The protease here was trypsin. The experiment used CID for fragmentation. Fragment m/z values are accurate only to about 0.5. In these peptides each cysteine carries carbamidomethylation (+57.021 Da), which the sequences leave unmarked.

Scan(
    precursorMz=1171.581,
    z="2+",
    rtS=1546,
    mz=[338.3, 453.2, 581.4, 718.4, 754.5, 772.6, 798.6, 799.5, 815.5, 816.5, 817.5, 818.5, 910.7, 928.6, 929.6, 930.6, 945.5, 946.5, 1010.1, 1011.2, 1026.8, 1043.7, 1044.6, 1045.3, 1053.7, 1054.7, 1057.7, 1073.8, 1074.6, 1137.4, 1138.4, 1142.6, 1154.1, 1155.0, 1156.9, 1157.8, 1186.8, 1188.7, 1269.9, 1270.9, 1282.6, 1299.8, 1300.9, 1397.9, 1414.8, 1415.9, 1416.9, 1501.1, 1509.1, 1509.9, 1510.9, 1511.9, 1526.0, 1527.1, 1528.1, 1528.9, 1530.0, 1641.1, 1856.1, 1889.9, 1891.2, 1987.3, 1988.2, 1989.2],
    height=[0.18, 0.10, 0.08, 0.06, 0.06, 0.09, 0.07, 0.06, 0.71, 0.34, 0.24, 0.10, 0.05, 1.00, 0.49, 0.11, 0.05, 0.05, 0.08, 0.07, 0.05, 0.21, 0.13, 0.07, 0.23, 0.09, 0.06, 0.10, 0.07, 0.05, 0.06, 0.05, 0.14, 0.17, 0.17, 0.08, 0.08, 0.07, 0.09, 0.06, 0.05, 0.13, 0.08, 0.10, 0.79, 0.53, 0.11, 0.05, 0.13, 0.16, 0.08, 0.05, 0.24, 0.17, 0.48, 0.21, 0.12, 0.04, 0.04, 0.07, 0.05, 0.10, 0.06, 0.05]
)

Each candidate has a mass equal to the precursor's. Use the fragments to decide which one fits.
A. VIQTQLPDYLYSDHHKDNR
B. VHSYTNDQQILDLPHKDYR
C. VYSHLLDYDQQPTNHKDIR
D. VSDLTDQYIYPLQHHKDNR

Option B: VHSYTNDQQILDLPHKDYR. b and y ions matched in the spectrum: 0 for A, 23 for B, 3 for C and 0 for D.

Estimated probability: 0.99
Fragment ions: y7 928.6 | b12 1414.8 | y6 815.5 | b12 isotope 1415.9 | y7 isotope 929.6 | y6 isotope 816.5 | y12 1526.0 | b7 817.5 | y17^2+ 1053.7 | y8 1043.7 | y2 338.3 | y9 1156.9 | y12 isotope 1527.1 | b13-H2O 1509.9 | b11 1299.8 | y8 isotope 1044.6 | b9 1073.8 | y11 1397.9 | b7 isotope 818.5 | y3 453.2 | y10 1269.9 | y4 581.4 | y9 isotope 1157.8 | b11 isotope 1300.9 | b13-H2O isotope 1510.9 | b10 1186.8 | y16^2+ 1010.1 | y6-NH3 798.6 | b16 1889.9 | b9 isotope 1074.6 | y5 718.4 | y10 isotope 1270.9 | y12-H2O^2+ 754.5 | b8 945.5 | y7-H2O 910.7 | b11-NH3 1282.6 | y13 1641.1 | y15 1856.1